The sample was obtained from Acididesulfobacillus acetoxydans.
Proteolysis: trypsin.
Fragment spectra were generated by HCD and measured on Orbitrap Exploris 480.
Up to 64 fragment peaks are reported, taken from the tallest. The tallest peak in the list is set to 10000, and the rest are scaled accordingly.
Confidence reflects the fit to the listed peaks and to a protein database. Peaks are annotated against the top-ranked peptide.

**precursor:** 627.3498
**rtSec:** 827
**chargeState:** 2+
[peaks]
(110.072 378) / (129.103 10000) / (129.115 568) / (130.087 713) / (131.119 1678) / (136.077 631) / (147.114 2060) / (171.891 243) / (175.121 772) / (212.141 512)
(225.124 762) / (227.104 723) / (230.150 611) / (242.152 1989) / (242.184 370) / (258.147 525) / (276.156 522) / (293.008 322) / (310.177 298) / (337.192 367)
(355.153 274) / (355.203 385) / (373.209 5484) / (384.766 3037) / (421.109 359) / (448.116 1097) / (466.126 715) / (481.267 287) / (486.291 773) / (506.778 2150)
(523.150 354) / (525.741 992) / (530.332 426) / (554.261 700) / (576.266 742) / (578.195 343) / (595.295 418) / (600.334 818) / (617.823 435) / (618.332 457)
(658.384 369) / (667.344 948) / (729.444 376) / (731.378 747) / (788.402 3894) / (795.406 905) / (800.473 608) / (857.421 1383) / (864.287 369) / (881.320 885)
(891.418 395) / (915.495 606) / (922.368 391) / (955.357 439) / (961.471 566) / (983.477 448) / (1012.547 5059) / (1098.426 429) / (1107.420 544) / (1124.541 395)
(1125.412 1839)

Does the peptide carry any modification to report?
No, none to report.

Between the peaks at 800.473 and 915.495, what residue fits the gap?
Difference 115.022, in line with aspartate (D) (residue mass 115.027).

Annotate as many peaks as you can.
[(147.11, "y1 +K"), (530.33, "y5"), (800.47, "y8 +AAQ"), (915.50, "y9 +D"), (1012.55, "y10 +P"), (506.78, "y10²⁺"), (242.15, "b2 +IQ"), (795.41, "b8"), (129.10, "y1-H2O"), (130.09, "y1-NH3"), (258.15, "y2-NH3"), (225.12, "b2-NH3"), (554.26, "int PDAAQA")]

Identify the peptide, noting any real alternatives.
IQPDAAQAIAQK (0.99)